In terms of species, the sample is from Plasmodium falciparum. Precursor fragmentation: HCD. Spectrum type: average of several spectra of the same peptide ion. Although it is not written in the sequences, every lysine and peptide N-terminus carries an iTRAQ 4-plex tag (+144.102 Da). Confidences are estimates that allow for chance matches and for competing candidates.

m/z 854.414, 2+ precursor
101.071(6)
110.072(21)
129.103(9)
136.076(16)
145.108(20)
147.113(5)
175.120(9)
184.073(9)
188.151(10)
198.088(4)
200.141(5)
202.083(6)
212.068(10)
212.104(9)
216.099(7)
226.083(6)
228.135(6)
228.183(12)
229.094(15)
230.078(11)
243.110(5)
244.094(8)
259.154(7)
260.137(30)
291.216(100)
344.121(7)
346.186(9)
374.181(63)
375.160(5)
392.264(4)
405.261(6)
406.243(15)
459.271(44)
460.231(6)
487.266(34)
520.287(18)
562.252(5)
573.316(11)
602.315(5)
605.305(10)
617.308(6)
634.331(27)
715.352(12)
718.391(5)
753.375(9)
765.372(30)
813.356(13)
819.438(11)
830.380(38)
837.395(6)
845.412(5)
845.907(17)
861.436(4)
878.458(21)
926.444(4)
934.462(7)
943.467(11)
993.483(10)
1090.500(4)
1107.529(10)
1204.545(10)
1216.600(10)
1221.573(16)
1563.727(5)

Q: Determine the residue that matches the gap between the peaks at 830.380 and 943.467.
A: Subtraction gives 113.087, which matches the residue mass of leucine or isoleucine (L/I) (113.084).

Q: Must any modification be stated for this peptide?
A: No modifications to list.

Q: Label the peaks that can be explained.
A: cleaved tag at 145.11 | internal-NI-CO at 200.14 | internal-ND-CO at 202.08 | internal-NI at 228.14 | internal-NN at 229.09 | internal-ND at 230.08 | b1 at 260.14 | y1 at 291.22 | internal-NND at 344.12 | a2 at 346.19 | b2 at 374.18 | y2 at 406.24 | a3 at 459.27 | b3 at 487.27 | y3 at 520.29 | y4-NH3 at 617.31 | y4 at 634.33 | b5 at 715.35 | y5 at 765.37 | b6-NH3 at 813.36 | b6 at 830.38 | precursor-H2O++ at 845.41 | precursor-NH3++ at 845.91 | y6-NH3 at 861.44 | y6 at 878.46 | b7-NH3 at 926.44 | b7 at 943.47 | y7 at 993.48 | y8-NH3 at 1090.50 | y8 at 1107.53 | y9-NH3 at 1204.55 | y9 at 1221.57

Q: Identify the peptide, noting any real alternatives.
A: DNINNDIMNNDK (secure)

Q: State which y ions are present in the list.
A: y1, y2, y3, y4, y5, y6, y7, y8 and y9.